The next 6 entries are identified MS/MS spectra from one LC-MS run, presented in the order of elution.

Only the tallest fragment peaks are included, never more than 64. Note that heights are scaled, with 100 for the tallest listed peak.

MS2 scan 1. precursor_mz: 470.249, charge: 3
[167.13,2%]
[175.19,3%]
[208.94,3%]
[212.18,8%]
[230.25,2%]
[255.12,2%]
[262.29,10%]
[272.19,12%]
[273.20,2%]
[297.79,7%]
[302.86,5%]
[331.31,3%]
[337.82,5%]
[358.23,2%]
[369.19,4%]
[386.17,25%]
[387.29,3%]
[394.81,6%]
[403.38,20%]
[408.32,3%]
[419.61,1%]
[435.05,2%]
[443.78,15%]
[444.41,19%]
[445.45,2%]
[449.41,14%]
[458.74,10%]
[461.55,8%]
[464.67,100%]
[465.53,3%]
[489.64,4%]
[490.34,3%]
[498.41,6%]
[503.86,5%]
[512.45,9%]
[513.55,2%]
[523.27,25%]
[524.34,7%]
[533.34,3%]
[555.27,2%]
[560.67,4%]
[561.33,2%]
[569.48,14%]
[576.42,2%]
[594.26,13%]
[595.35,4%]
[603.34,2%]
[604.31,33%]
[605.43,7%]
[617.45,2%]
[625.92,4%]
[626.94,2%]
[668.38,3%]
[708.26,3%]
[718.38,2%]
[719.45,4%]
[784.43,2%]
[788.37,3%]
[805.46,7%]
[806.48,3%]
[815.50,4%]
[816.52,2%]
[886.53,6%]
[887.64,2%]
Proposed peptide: [TMT6plex]-TIC[Carbamidomethyl]PNAHNPR (confidence 0.99)
Intensity explained: 74% | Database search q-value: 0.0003 | Source protein: Hect e3 ubiquitin (PAPYR_3196, A0ABQ8UT78)
Annotated peaks:
prec-H2O+++	464.67
b3	604.31
y4	523.27
y3	386.17
y7++	403.38
b2	444.41
b6++	443.78
b8++	569.48
y5	594.26
y2	272.19
y4++	262.29
b7++	512.45
b3 isotope	605.43
y5++	297.79
y7	805.46
y4 isotope	524.34
b6	886.53
y5 isotope	595.35
b5	815.50
y3-NH3	369.19
y3 isotope	387.29
y6	708.26
b5++	408.32
y1	175.19
y7 isotope	806.48
b1	331.31
b6 isotope	887.64
b5 isotope	816.52
b2 isotope	445.45

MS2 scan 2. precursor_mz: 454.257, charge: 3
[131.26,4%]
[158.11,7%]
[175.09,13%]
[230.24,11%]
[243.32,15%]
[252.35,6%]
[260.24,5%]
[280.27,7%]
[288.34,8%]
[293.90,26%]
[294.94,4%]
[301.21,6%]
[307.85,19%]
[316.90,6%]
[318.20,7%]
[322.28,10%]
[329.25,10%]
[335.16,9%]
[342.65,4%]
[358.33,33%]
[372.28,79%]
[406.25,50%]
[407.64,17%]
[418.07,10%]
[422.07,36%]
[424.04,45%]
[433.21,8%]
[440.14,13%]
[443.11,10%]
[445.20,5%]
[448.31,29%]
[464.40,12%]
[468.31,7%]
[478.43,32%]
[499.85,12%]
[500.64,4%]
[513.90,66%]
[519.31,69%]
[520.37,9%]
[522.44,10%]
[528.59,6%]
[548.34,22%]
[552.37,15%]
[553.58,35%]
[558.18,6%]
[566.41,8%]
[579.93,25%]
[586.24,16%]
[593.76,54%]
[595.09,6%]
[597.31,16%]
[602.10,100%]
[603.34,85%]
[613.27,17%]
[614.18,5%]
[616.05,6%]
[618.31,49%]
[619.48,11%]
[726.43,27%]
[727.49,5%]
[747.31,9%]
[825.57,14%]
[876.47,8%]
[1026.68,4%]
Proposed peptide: [TMT6plex]-VREEVLAC[Carbamidomethyl]R (confidence 0.99)
Intensity explained: 48% | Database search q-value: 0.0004 | Source protein: Plant auxin-responsive GH3 (PAPYR_1798, A0ABQ8UVT7)
Annotated peaks:
b4++	372.28
y4	519.31
b7++	513.90
b8++	593.76
y3	406.25
y5	618.31
b5++	422.07
b6++	478.43
prec-H2O+++	448.31
b3++	307.85
b3-NH3	597.31
b2++	243.32
y1	175.09
y5 isotope	619.48
b1	329.25
y6	747.31
y4 isotope	520.37
y2	335.16
y7	876.47
y2-NH3	318.20
y1-NH3	158.11
b2-NH3	468.31
y4++	260.24
b7	1026.68

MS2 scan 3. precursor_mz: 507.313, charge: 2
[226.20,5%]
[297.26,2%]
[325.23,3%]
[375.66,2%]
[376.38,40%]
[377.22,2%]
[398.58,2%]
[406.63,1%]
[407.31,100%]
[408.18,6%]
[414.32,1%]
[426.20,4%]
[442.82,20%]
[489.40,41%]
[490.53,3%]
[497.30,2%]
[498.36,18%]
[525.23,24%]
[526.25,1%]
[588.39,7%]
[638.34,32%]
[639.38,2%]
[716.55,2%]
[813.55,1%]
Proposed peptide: [Acetyl]-SAPQVLK[TMT6plex] (confidence 0.99)
Intensity explained: 92% | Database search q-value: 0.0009 | Source protein: CCT-beta (PAPYR_4665, A0ABQ8UPV6)
Annotated peaks:
y5++	407.31
y2	489.40
y1	376.38
b6	638.34
b5	525.23
y6++	442.82
prec-H2O++	498.36
y3	588.39
b4	426.20
y2 isotope	490.53
y1 isotope	377.22
b6 isotope	639.38
b5 isotope	526.25

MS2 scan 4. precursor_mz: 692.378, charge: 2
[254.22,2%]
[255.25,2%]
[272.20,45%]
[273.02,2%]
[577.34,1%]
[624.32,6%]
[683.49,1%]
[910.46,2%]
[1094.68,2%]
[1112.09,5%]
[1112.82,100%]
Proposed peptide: [TMT6plex]-YALSFVSDPR (confidence 0.90)
Intensity explained: 90% | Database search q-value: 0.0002 | Source protein: Pyruvate kinase (PAPYR_2886, A0ABQ8UQU1)
Annotated peaks:
b8	1112.82
y2	272.20
b6	910.46
y2-H2O	254.22
b3	577.34

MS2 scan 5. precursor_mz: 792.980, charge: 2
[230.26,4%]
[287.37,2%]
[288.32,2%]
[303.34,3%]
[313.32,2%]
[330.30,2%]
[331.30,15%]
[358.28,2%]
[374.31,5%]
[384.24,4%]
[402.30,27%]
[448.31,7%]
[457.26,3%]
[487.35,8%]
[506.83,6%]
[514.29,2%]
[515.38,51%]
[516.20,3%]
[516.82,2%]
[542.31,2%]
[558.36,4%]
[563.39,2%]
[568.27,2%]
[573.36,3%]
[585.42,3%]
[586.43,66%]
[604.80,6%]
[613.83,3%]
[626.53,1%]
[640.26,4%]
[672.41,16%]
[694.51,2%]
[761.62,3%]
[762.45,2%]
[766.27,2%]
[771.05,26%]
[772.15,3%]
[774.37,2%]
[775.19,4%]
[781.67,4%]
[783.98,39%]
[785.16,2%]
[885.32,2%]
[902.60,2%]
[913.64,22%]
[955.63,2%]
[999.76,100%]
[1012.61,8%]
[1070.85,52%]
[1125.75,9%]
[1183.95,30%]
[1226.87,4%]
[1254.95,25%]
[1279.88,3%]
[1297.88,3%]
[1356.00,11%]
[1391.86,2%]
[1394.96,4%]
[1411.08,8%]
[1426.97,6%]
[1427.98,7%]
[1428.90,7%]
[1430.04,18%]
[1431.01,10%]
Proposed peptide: [TMT6plex]-TALAPTEVLTALR (confidence 0.99)
Intensity explained: 74% | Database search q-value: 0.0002 | Source protein: Xanthine dehydrogenase (PAPYR_3035, A0ABQ8USU5)
Annotated peaks:
y9	999.76
b4	586.43
y10	1070.85
b3	515.38
prec-H2O++	783.98
y11	1183.95
b2	402.30
y12	1254.95
b7	913.64
y6	672.41
b1	331.30
b9	1125.75
a3	487.35
b8	1012.61
b12	1411.08
a2	374.31
b2-H2O	384.24
b10	1226.87
a4	558.36
a1	303.34
y5	573.36
b11	1297.88
b11-H2O	1279.88
b3 isotope	516.20

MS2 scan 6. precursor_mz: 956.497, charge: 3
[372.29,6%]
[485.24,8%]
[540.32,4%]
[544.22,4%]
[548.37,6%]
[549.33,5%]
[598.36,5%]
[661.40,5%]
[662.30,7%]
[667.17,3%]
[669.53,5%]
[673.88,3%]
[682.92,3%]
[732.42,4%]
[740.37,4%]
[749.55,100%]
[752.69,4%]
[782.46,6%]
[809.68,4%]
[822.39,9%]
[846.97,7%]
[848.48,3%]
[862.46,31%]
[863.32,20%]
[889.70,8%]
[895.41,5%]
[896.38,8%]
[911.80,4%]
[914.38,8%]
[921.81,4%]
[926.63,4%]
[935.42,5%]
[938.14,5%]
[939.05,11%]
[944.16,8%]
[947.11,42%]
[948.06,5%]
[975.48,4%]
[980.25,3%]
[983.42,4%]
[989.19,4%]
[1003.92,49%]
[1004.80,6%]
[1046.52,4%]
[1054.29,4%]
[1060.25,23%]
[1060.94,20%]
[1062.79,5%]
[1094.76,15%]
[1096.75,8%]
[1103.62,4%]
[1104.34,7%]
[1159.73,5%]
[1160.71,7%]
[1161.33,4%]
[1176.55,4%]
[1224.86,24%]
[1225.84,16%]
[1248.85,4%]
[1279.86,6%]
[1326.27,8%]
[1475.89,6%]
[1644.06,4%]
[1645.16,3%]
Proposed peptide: [TMT6plex]-AALPVAGSSLQPDAWQAILPC[Carbamidomethyl]MEGR (confidence 0.99)
Intensity explained: 58% | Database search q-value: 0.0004 | Source protein: DNA double-strand break repair Rad50 ATPase (PAPYR_7345, A0ABQ8UIM0)
Annotated peaks:
y6	749.55
b18++	1003.92
b17++	947.11
y7	862.46
b11	1224.86
b19++	1060.25
y7 isotope	863.32
b11 isotope	1225.84
y14++	822.39
b10	1096.75
b8	896.38
b2	372.29
y8	975.48
y9	1046.52
b7	809.68
b6	752.69
y23++	1248.85
y6-NH3	732.42
b16++	911.80

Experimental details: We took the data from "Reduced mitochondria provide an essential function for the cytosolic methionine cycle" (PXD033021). The sample was taken from Paratrimastix pyriformis. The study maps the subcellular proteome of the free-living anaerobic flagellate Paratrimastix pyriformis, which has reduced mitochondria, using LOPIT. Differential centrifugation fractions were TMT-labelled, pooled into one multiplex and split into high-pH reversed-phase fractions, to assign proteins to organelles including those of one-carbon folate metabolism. Sample details: material: cells; tmt channels: differential centrifugation subcellular fractions (LOPIT). Proteolysis: trypsin. Data were collected with CID fragmentation on Orbitrap Fusion. Low-resolution MS/MS; allow 0.5 m/z on fragment masses.